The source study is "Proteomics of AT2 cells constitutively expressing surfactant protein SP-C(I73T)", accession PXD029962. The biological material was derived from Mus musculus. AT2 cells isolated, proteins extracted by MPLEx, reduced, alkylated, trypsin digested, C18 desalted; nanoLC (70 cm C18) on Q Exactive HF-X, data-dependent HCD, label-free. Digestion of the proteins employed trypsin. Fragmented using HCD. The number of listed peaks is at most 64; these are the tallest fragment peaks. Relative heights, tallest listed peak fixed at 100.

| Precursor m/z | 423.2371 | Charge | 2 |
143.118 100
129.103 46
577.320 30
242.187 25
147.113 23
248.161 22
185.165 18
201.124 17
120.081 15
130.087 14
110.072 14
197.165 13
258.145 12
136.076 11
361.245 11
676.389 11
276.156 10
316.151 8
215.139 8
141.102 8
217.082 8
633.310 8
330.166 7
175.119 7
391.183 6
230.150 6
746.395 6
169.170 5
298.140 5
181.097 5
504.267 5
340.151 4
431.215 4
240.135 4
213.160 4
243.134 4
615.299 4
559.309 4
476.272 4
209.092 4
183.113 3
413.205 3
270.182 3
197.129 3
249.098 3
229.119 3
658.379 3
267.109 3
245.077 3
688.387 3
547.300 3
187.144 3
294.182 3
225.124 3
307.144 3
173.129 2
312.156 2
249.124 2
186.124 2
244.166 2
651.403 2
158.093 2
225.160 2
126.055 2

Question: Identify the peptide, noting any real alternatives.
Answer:
#1 VLELDEK: 0.99

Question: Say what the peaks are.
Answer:
129.103 y1-H2O+
130.087 y1-NH3+
147.113 y1+
185.165 a2+
213.160 b2+
258.145 y2-H2O+
276.156 y2+
391.183 y3+
504.267 y4+
615.299 y5-H2O+
633.310 y5+
746.395 y6+

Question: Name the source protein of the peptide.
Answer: Coiled-coil domain containing 170 (Ccdc170, D3YXL0), residues 143 to 149.

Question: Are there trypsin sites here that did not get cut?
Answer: None present.

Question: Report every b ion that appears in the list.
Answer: b2.